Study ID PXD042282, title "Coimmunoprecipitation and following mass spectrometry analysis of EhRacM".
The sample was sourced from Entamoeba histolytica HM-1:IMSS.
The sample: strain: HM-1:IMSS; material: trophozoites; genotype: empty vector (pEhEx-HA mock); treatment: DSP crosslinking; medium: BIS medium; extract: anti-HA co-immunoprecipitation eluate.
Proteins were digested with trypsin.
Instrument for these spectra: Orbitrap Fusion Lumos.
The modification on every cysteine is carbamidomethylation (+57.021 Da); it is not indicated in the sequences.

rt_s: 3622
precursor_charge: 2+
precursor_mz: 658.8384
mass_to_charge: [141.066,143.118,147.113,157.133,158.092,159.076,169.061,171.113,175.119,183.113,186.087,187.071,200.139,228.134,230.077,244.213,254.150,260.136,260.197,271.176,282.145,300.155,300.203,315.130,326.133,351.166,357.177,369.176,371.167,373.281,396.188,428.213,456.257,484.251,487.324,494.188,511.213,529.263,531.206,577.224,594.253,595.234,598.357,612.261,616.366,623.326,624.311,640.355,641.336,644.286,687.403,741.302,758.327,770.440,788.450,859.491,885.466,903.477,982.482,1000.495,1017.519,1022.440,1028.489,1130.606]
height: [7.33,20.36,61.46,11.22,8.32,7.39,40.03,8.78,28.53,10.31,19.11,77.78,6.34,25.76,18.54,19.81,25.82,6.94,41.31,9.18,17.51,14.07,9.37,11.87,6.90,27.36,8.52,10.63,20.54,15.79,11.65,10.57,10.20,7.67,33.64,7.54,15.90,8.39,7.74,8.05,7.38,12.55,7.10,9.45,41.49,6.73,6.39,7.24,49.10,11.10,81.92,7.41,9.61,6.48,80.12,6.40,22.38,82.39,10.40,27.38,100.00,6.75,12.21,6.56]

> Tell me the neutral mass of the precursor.
1315.662 Da [(m/z − 1.00728) × 2].

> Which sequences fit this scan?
{"EGLNDTAENLLK": 0.99}

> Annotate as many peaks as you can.
143.118 [int(GL-CO)] | 147.113 [y1] | 159.076 [a2] | 169.061 [b2-H2O] | 171.113 [int(GL)] | 187.071 [b2] | 200.139 [int(LN-CO)] | 228.134 [int(LN)] | 230.077 [int(ND)] | 260.197 [y2] | 282.145 [b3-H2O] | 300.155 [b3] | 315.130 [int(AEN)] | 357.177 [int(ENL)] | 373.281 [y3] | 396.188 [b4-H2O] | 428.213 [int(AENL)] | 487.324 [y4] | 511.213 [b5-H2O] | 598.357 [y5-H2O] | 612.261 [b6-H2O] | 616.366 [y5] | 687.403 [y6] | 770.440 [y7-H2O] | 788.450 [y7] | 885.466 [y8-H2O] | 903.477 [y8] | 1000.495 [y9-NH3] | 1017.519 [y9] | 1130.606 [y10]

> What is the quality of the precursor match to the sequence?
We calculate m/z 658.8383, so the error is +0.2 ppm.

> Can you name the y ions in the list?
y1, y2, y3, y4, y5, y6, y7, y8, y9 and y10.

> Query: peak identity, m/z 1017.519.
m/z: 1017.519 | Ion: y9 | Description: the last 9 residues (NDTAENLLK), charge 1+

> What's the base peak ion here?
The peak at m/z 1017.519 is assigned to y9, which represents the last 9 residues (NDTAENLLK), charge 1+.